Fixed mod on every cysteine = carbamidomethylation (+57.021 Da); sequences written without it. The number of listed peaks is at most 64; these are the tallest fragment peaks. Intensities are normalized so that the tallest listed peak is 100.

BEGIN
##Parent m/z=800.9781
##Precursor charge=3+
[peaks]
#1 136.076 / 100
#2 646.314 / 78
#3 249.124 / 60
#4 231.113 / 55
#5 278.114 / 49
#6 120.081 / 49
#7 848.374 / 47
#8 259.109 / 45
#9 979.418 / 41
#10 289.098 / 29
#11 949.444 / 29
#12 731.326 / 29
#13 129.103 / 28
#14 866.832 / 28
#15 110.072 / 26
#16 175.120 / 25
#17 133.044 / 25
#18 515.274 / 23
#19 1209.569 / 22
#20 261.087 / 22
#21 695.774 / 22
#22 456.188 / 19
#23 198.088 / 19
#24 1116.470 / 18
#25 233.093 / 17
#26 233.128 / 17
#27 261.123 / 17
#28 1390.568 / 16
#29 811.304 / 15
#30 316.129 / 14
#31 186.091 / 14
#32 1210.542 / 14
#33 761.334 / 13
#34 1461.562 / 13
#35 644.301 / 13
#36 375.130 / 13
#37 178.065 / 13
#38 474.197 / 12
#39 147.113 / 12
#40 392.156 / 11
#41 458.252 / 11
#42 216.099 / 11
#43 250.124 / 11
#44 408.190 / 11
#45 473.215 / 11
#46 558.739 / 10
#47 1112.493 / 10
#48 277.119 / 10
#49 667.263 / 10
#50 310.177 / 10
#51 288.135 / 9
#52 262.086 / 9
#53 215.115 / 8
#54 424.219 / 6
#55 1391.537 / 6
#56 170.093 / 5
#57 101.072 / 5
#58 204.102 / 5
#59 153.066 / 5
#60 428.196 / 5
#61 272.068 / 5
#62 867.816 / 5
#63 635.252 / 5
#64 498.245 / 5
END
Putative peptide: EFGGTCQCAGGCHMSDMGPWR, probability 90%
PTMs: only the fixed ones
Molecular formula: C96H141N31O32S5
Calculated monoisotopic mass: 2399.8962 Da
Precursor mass error: +6.8 ppm
Bonds covered: 13 of 20
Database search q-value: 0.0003
Protein: Sec14 cytosolic factor (NCU02263, Q7S5A2)
Observed mass: 2399.912 Da
Residues the ladder does not order: E1-F2, G3-Q7, G11-C12, P19-W20
Peak assignments:
* 175.120 = y1
* 458.252 = y3
* 515.274 = y4
* 646.314 = y5
* 761.334 = y6
* 848.374 = y7
* 979.418 = y8
* 1116.470 = y9
* 558.739 = y9^2
* 667.263 = y11^2
* 1390.568 = y12
* 695.774 = y12^2
* 1461.562 = y13
* 811.304 = y14^2
* 277.119 = b2
* 498.245 = y4-NH3
* 866.832 = y15-NH3^2
* 259.109 = b2-H2O
* 316.129 = b3-H2O
* 474.197 = b5-H2O
* 249.124 = a2
* 198.088 = int. GGT-H2O
* 216.099 = int. GGT
* 262.086 = int. TC
* 289.098 = int. CQ
* 101.072 = Imm-Q
* 110.072 = Imm-H
* 120.081 = Imm-F
* 133.044 = Imm-C(cam)

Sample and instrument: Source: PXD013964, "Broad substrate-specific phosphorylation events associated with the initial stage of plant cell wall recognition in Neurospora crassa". Organism: Neurospora crassa. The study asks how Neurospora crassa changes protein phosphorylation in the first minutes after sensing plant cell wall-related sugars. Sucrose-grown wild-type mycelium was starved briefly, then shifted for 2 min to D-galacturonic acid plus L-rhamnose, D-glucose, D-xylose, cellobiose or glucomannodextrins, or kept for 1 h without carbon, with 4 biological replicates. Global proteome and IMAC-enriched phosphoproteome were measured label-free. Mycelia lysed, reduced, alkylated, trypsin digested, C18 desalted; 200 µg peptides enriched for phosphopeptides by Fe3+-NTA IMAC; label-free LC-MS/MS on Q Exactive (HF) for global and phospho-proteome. Conditions of this sample: strain: FGSC 2489; genotype: wild type; medium: Vogel's salts, pre-grown on 2% sucrose; treatment: D-xylose; dose: 2 mM; time: 2 minute. The protein sample was treated with trypsin for digestion.